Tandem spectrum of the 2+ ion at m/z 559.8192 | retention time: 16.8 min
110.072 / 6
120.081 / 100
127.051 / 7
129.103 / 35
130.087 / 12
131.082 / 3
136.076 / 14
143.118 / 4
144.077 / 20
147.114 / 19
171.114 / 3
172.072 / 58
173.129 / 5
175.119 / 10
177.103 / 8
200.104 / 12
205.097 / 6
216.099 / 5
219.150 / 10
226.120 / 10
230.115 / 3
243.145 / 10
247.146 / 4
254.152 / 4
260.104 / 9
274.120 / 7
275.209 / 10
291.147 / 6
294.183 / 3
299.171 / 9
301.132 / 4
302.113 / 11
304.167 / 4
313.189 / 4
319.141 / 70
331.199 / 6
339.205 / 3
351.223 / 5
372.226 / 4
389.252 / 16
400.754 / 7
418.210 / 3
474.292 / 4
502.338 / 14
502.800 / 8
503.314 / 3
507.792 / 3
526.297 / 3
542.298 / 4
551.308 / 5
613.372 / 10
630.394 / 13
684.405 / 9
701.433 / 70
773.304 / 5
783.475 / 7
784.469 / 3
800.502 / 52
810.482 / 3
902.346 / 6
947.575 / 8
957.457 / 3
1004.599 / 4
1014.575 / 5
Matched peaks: imm. F 120.081, y(6) 701.433, b(3) 319.141, b(2) 172.072, y(7) 800.502, y(1)-H2O 129.103, a(2) 144.077, y(1) 147.114, y(3) 389.252, y(4) 502.338, y(5) 630.394, internal AQ 200.104, y(1)-NH3 130.087, b(3)-NH3 302.113, internal FV-CO 219.150, internal NK 243.145, y(2) 275.209, y(5)-NH3 613.372, internal VAQ 299.171, y(6)-NH3 684.405, y(8) 947.575, y(9)++ 502.800, internal GF-CO 177.103, y(7)-NH3 783.475, y(7)++ 400.754, internal GF 205.097, a(3) 291.147, parent-NH3++ 551.308, y(6)++ 351.223, y(8)++ 474.292, b(3)-H2O 301.132, y(9) 1004.599, internal FV 247.146, internal GFV 304.167, y(3)-NH3 372.226, internal VA-CO 143.118, internal AQL 313.189, internal VA 171.114, b(4) 418.210
Call: NGFVAQLNKK
Confidence: almost certain, 99%
Competing matches: -
Modified residues: none | Chemical formula: C50H83N15O14 | Matched intensity: 83% | Bond coverage: 9 of 9 | Precursor neutral mass: 1117.624 Da | Order taken from the database: none

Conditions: The sample was digested using trypsin. Fragmented by HCD.